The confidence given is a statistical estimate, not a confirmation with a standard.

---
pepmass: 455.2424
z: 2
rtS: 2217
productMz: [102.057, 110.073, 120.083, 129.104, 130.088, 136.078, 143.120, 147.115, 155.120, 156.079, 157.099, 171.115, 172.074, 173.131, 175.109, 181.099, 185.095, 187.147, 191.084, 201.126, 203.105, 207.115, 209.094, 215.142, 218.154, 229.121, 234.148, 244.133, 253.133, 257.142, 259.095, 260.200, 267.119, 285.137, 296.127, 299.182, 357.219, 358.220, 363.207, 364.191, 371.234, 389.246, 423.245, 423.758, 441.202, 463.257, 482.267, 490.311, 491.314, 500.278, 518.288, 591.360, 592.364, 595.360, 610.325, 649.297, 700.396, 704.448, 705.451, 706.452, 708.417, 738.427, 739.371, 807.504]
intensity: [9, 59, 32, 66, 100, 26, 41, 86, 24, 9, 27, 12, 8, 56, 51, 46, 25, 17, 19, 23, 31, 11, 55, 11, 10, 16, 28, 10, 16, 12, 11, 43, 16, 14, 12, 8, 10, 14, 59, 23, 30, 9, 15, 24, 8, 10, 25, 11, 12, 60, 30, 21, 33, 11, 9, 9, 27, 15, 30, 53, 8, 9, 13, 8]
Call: GIEFASSAK (80%); else HFIFM[+15.9949]AK (15%)
More than one sequence is compatible with the scan.
Fragment assignments (top candidate): 147.115 (y1); 218.154 (y2); 463.257 (y5); 610.325 (y6); 739.371 (y7); 171.115 (b2); 129.104 (y1-H2O); 130.088 (y1-NH3); 201.126 (y2-NH3); 143.120 (a2); 102.057 (imm E); 120.083 (imm F)

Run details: Sample conditions: material: bacterial cells; medium: meat simulation medium; time: exponential growth phase. Proteolytic enzyme: trypsin. Recorded with HCD fragmentation (instrument: Q Exactive HF-X).